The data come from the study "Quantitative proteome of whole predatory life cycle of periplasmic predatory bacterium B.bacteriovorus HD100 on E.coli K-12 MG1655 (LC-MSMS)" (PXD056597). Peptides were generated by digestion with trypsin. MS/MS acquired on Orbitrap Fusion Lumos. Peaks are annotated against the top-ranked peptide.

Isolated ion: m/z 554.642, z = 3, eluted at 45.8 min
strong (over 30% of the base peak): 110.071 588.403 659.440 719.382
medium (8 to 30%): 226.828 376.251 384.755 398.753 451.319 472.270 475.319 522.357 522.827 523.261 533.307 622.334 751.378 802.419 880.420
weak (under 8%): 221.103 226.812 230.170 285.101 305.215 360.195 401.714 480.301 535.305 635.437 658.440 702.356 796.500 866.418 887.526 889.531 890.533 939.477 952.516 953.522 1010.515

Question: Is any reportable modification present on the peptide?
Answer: Yes, specifically a TMTpro tag on the N-terminus and oxidation on M6.

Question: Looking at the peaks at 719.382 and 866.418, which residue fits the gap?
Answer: The peaks are 147.036 apart, matching methionine (M) with oxidation with residue mass 147.035.

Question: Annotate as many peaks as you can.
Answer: 719.382 y6, 659.440 b4, 110.071 imm(H), 588.403 b3, 398.753 b5++, 802.419 y7-CH4SO, 475.319 b2, 533.307 parent-CH4SO+++, 376.251 b1, 622.334 y5, 523.261 y4, 472.270 b6++, 939.477 y8-CH4SO, 360.195 y3, 866.418 y7, 1010.515 y9-CH4SO, 796.500 b5, 305.215 tag ion, 702.356 y6-NH3, 285.101 HM(ox) internal

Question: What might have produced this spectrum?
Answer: (tmtpro)-AVLAHM(ox)PVYQGR
Confidence: confident